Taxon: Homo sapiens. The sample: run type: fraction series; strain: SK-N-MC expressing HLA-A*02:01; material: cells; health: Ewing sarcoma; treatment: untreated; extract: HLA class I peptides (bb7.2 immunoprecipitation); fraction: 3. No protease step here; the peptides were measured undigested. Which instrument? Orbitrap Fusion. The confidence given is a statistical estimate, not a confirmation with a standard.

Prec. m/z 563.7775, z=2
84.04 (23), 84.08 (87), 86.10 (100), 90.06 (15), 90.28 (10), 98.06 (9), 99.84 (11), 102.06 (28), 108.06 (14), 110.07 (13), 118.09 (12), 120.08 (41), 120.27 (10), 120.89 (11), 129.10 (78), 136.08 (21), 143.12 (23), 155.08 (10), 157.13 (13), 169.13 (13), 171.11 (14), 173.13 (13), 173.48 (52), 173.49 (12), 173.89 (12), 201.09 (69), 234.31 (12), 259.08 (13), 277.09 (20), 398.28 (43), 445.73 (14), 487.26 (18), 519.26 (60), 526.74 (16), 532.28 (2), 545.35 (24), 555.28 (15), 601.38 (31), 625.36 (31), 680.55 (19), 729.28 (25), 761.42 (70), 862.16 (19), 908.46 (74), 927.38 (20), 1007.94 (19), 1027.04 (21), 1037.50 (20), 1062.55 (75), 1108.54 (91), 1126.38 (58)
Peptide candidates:
#1 KLGVFSEM(ox)EA (very strong, 99%)
Molecular formula: C49H79N11O17S | Error: +2.5 ppm | Share of listed intensity explained: 45% | Cleavages seen: 5 of 9 | Order not fixed by the main ion series: K1-V4, S6-E7
Interpreted peaks: y1 at 90.06, y6 at 729.28, b4 at 398.28, b5 at 545.35, b7 at 761.42, b8 at 908.46, b9 at 1037.50, b9^2+ at 519.26, y2-18 at 201.09, b8-18^2+ at 445.73, imm E-18 at 84.04, imm K-17 at 84.08, imm L/I at 86.10, imm E at 102.06, imm F at 120.08